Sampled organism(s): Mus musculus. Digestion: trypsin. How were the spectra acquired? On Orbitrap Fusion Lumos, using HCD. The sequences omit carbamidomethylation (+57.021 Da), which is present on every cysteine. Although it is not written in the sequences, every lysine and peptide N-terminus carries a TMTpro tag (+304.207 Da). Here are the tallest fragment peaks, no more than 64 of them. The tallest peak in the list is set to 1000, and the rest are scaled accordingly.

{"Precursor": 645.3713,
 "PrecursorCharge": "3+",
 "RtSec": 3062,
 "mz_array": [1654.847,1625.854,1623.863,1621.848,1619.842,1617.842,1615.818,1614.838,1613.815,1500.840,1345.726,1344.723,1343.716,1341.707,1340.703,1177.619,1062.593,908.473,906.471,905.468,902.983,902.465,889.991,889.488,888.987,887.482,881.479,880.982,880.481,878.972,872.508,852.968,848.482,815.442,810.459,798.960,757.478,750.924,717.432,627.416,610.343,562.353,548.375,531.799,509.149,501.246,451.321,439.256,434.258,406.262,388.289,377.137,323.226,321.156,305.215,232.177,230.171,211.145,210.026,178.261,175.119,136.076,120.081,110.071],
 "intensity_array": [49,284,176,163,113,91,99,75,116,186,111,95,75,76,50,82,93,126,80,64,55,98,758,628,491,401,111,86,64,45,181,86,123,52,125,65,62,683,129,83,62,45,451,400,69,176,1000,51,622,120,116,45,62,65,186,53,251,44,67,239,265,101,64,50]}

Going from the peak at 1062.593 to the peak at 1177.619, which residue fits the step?
Gap 115.026: aspartate (D), residue mass 115.027.

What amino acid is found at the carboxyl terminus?
Arginine, written R.

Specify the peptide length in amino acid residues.
Residues: 10.

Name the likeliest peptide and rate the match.
EPLIDKEYYR
Probability: 99%
Close rivals: none

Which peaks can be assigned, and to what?
136.076  imm Y
175.119  y1
305.215  cleaved tag
321.156  y2-NH3
406.262  a1
434.258  b1
439.256  int(PLID)
501.246  y3
531.799  y5²⁺
717.432  b7²⁺
750.924  y9²⁺
757.478  b4
798.960  b8²⁺
872.508  b5
1062.593  y5
1177.619  y6
1500.840  y9